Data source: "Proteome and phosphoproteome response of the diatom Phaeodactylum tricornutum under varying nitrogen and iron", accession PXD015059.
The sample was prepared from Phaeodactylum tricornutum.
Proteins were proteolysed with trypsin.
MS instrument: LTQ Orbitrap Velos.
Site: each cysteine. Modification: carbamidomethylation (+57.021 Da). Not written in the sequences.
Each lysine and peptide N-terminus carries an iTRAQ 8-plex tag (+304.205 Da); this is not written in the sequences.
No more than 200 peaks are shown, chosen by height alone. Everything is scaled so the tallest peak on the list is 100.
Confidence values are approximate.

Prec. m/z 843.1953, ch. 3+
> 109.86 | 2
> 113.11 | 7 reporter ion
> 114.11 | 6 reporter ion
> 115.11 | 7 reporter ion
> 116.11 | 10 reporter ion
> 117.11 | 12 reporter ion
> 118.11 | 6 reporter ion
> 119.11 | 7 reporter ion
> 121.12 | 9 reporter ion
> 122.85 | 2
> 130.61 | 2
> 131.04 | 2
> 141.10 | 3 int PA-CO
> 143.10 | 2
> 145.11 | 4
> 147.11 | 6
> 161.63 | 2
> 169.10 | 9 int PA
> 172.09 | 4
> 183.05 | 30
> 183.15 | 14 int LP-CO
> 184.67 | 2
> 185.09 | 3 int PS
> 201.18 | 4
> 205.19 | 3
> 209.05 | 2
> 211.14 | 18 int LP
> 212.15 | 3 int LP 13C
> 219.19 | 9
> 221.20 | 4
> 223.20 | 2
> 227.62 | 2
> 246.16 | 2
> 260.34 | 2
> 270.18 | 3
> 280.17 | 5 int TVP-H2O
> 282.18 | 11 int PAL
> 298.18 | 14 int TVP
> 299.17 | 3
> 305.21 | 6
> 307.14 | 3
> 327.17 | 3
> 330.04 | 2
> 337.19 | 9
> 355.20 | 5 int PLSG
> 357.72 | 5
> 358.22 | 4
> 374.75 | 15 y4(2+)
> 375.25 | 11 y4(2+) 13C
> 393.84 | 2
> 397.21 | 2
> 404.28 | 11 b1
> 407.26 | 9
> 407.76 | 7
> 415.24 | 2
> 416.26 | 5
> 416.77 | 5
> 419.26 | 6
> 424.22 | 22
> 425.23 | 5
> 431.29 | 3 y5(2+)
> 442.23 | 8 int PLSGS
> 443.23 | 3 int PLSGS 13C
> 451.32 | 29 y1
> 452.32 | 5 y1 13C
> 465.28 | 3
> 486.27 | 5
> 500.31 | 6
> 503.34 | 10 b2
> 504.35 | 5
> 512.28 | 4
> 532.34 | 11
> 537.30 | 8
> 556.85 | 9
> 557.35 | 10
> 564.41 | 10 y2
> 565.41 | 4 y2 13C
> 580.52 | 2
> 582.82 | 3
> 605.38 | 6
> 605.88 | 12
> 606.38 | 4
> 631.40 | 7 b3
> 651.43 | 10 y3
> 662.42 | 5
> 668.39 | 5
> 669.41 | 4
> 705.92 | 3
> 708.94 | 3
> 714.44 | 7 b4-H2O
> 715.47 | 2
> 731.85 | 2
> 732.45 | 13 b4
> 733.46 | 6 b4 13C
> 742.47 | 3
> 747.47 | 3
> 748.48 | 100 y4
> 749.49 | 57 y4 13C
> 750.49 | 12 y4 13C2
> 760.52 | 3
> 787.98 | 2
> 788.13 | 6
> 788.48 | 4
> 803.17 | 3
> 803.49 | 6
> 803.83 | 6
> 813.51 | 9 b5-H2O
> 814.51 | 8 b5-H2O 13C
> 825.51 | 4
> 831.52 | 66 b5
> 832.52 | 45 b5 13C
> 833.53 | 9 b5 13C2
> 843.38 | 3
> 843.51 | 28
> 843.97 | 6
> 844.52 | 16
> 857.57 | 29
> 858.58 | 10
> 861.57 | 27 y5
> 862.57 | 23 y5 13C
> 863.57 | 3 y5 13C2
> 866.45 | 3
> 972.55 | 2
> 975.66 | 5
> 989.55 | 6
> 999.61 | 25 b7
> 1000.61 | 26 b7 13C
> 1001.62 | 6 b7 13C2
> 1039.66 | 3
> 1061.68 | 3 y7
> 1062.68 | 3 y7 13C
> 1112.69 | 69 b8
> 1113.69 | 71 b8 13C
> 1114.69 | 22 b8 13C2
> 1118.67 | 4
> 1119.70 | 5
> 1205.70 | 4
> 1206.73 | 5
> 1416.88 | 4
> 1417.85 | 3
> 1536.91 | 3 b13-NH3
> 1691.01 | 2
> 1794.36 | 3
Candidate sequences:
  VVQTVPALPLSGSILPSIK (firm)
Calculated monoisotopic mass: 2526.5610 Da; Precursor mass error: +1.2 ppm; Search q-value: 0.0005; From protein: Uncharacterized protein (PHATRDRAFT_49647, B7GBB7); Organism: Phaeodactylum tricornutum; Residues whose order the peaks leave open: P6-A7, P9-G12, S13-I14